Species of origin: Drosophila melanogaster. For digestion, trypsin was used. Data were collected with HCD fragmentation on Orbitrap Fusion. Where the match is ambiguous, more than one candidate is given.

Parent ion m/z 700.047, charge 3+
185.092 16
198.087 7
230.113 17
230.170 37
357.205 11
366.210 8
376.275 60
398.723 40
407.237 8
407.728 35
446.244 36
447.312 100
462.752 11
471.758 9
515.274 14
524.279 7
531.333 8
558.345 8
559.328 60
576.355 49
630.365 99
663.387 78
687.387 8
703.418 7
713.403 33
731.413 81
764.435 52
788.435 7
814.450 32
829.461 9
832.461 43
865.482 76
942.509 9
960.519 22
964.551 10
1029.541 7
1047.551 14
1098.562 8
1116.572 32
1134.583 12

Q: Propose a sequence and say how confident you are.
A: {"[+229.1629]-SEIATTQSSVTTSEAK[+229.1629]": "secure"}

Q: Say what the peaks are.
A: 230.113 = int TQ; 230.170 = intact tag; 376.275 = y1; 446.244 = b2; 447.312 = y2; 531.333 = a3; 558.345 = y3-H2O; 559.328 = b3; 576.355 = y3; 630.365 = b4; 663.387 = y4; 703.418 = a5; 713.403 = b5-H2O; 731.413 = b5; 764.435 = y5; 814.450 = b6-H2O; 832.461 = b6; 865.482 = y6; 942.509 = b7-H2O; 960.519 = b7; 964.551 = y7; 1029.541 = b8-H2O; 1047.551 = b8; 1116.572 = b9-H2O; 1134.583 = b9

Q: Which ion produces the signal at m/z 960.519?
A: m/z 960.519: b7, the first 7 residues (SEIATTQ), charge 1+.

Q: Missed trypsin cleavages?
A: No.

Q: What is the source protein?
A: Syndapin, isoform C (Synd, A0A0B4KH28), residues 364 to 379.

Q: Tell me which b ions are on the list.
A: b2, b3, b4, b5, b6, b7, b8 and b9.